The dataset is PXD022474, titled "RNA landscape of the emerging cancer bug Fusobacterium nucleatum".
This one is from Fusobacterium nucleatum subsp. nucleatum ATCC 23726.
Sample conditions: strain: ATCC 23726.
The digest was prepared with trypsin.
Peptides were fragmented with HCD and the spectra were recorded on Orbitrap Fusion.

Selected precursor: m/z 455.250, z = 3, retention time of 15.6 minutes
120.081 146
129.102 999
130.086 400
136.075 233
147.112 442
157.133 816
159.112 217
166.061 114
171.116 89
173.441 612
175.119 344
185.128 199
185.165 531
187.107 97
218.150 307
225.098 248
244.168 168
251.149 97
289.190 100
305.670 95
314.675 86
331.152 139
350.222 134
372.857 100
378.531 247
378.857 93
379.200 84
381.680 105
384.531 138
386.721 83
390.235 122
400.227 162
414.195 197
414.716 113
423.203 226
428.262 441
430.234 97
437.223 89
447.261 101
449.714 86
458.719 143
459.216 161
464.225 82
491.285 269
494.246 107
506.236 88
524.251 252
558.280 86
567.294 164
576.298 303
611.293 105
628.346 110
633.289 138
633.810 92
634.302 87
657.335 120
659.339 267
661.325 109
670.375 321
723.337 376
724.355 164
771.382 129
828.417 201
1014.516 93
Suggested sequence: VIHSVAEHTTAAK
ID confidence: 0.99
Other contenders: -
Molecular formula: C59H98N18O19
Calculated mass: 1362.7256 Da
Explained intensity: 37%
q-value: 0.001
Protein: FAD dependent oxidoreductase (fixC, D5REM2)
Residues: 407-419
Taxon: Fusobacterium nucleatum
Cleavage: one end was not made by the enzyme
Explained peaks: 129.102 (y1-H2O), 130.086 (y1-NH3), 147.112 (y1), 185.165 (a2), 187.107 (y4-NH3 2+), 218.150 (y2), 289.190 (y3), 305.670 (y6-H2O 2+), 314.675 (y6 2+), 350.222 (b3), 379.200 (y7 2+), 384.531 (y11 3+), 390.235 (y4), 414.716 (y8 2+), 491.285 (y5), 567.294 (y11-H2O 2+), 576.298 (y11 2+), 628.346 (y6), 828.417 (y8), 1014.516 (y10)